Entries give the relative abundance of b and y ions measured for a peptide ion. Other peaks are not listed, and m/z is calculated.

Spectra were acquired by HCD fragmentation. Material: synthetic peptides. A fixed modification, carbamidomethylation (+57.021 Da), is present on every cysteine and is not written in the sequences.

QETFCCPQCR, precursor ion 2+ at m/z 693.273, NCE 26
[
175.12 (8%) <y(1)>
258.11 (27%) <b(2)>
335.15 (13%) <y(2)>
359.16 (11%) <b(3)>
360.65 (1%) <y(5)^2>
440.66 (20%) <y(6)^2>
463.21 (5%) <y(3)>
506.22 (10%) <b(4)>
514.20 (15%) <y(7)^2>
560.26 (100%) <y(4)>
564.72 (11%) <y(8)^2>
666.26 (5%) <b(5)>
720.29 (78%) <y(5)>
826.29 (2%) <b(6)>
880.32 (84%) <y(6)>
1027.39 (38%) <y(7)>
1128.44 (64%) <y(8)>
1211.43 (1%) <b(9)>
1257.48 (5%) <y(9)>
]

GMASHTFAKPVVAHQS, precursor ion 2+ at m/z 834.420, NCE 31
[
189.07 (24%) <b(2)>
234.11 (35%) <y(2)>
371.17 (100%) <y(3)>
442.20 (46%) <y(4)>
484.20 (51%) <b(5)>
541.27 (34%) <y(5)>
585.24 (64%) <b(6)>
661.35 (32%) <y(12)^2>
704.87 (21%) <y(13)^2>
717.87 (96%) <b(14)^2>
732.31 (25%) <b(7)>
737.39 (71%) <y(7)>
781.90 (83%) <b(15)^2>
803.35 (58%) <b(8)>
865.49 (50%) <y(8)>
931.45 (46%) <b(9)>
1083.59 (40%) <y(10)>
1184.64 (65%) <y(11)>
1226.64 (32%) <b(12)>
1297.67 (60%) <b(13)>
]

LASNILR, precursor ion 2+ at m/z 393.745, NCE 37
[
175.12 (70%) <y(1)>
185.13 (23%) <b(2)>
288.20 (19%) <y(2)>
386.20 (8%) <b(4)>
401.29 (17%) <y(3)>
515.33 (17%) <y(4)>
602.36 (100%) <y(5)>
673.40 (77%) <y(6)>
]

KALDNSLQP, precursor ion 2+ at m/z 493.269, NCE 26
[
116.07 (100%) <y(1)>
200.14 (1%) <b(2)>
244.13 (5%) <y(2)>
313.22 (2%) <b(3)>
315.17 (5%) <b(6)^2>
357.21 (1%) <y(3)>
371.71 (8%) <b(7)^2>
428.25 (3%) <b(4)>
435.74 (3%) <b(8)^2>
542.29 (4%) <b(5)>
629.33 (39%) <b(6)>
742.41 (51%) <b(7)>
870.47 (77%) <b(8)>
]

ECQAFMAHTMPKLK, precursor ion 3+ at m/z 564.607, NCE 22
[
147.11 (6%) <y(1)>
260.20 (3%) <y(2)>
290.08 (11%) <b(2)>
427.75 (6%) <y(7)^2>
463.27 (13%) <y(8)^2>
485.34 (9%) <y(4)>
488.19 (2%) <b(8)^2>
528.79 (74%) <y(9)^2>
602.32 (82%) <y(10)^2>
616.39 (3%) <y(5)>
637.84 (100%) <y(11)^2>
701.87 (77%) <y(12)^2>
717.43 (3%) <y(6)>
781.89 (5%) <y(13)^2>
854.49 (2%) <y(7)>
]

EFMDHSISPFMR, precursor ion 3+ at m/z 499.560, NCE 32
[
175.12 (11%) <y(1)>
227.12 (1%) <y(3)^2>
275.64 (47%) <y(4)^2>
277.12 (2%) <b(2)>
306.16 (14%) <y(2)>
319.16 (7%) <y(5)^2>
453.23 (38%) <y(3)>
487.75 (12%) <y(8)^2>
545.26 (7%) <y(9)^2>
550.28 (100%) <y(4)>
610.78 (12%) <y(10)^2>
637.31 (39%) <y(5)>
660.24 (1%) <b(5)>
684.32 (4%) <y(11)^2>
747.28 (2%) <b(6)>
750.40 (8%) <y(6)>
837.43 (15%) <y(7)>
860.36 (1%) <b(7)>
947.39 (1%) <b(8)>
974.49 (1%) <y(8)>
1089.51 (1%) <y(9)>
]

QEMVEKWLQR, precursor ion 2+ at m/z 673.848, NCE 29
[
175.12 (36%) <y(1)>
258.11 (48%) <b(2)>
303.18 (19%) <y(2)>
365.72 (5%) <y(5)^2>
389.15 (28%) <b(3)>
416.26 (37%) <y(3)>
430.24 (6%) <y(6)^2>
479.78 (8%) <y(7)^2>
545.30 (62%) <y(8)^2>
602.34 (78%) <y(4)>
609.82 (19%) <y(9)^2>
730.44 (67%) <y(5)>
859.48 (100%) <y(6)>
958.55 (53%) <y(7)>
1089.59 (77%) <y(8)>
1218.63 (16%) <y(9)>
]

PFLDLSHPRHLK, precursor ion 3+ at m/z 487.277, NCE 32
[
147.11 (14%) <y(1)>
245.13 (35%) <b(2)>
260.20 (9%) <y(2)>
325.71 (6%) <y(5)^2>
358.21 (5%) <b(3)>
394.24 (11%) <y(6)^2>
397.26 (8%) <y(3)>
405.71 (1%) <b(7)^2>
437.75 (10%) <y(7)^2>
473.24 (12%) <b(4)>
494.30 (34%) <y(8)^2>
532.29 (3%) <b(9)^2>
551.81 (37%) <y(9)^2>
553.36 (4%) <y(4)>
586.32 (3%) <b(5)>
600.82 (5%) <b(10)^2>
608.35 (96%) <y(10)^2>
650.41 (94%) <y(5)>
657.36 (2%) <b(11)^2>
681.89 (100%) <y(11)^2>
787.47 (19%) <y(6)>
810.41 (2%) <b(7)>
874.50 (20%) <y(7)>
987.58 (6%) <y(8)>
1063.57 (1%) <b(9)>
1102.61 (12%) <y(9)>
]

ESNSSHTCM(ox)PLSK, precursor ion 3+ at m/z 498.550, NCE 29
[
147.11 (16%) <y(1)>
222.64 (17%) <y(4)^2>
234.14 (51%) <y(2)>
347.23 (11%) <y(3)>
372.15 (10%) <b(7)^2>
444.28 (100%) <y(4)>
495.23 (34%) <y(8)^2>
538.75 (46%) <y(9)^2>
582.26 (73%) <y(10)^2>
591.32 (12%) <y(5)>
639.28 (54%) <y(11)^2>
682.80 (26%) <y(12)^2>
751.35 (14%) <y(6)>
852.40 (26%) <y(7)>
989.45 (6%) <y(8)>
]

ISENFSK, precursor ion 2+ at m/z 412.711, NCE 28
[
147.11 (11%) <y(1)>
201.12 (9%) <b(2)>
234.14 (4%) <y(2)>
381.21 (19%) <y(3)>
495.26 (10%) <y(4)>
624.30 (23%) <y(5)>
711.33 (100%) <y(6)>
]

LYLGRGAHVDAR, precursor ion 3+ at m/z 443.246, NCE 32
[
175.12 (10%) <y(1)>
181.10 (1%) <y(3)^2>
230.63 (1%) <y(4)^2>
246.16 (100%) <y(2)>
277.15 (8%) <b(2)>
299.16 (3%) <y(5)^2>
334.68 (1%) <y(6)^2>
361.18 (7%) <y(3)>
363.19 (2%) <y(7)^2>
434.74 (2%) <b(8)^2>
441.24 (1%) <y(8)^2>
460.25 (7%) <y(4)>
469.75 (16%) <y(9)^2>
484.28 (1%) <b(9)^2>
526.29 (70%) <y(10)^2>
541.79 (1%) <b(10)^2>
577.31 (1%) <b(11)^2>
597.31 (3%) <y(5)>
607.82 (56%) <y(11)^2>
660.38 (1%) <b(6)>
668.35 (1%) <y(6)>
725.37 (4%) <y(7)>
731.42 (3%) <b(7)>
868.48 (1%) <b(8)>
]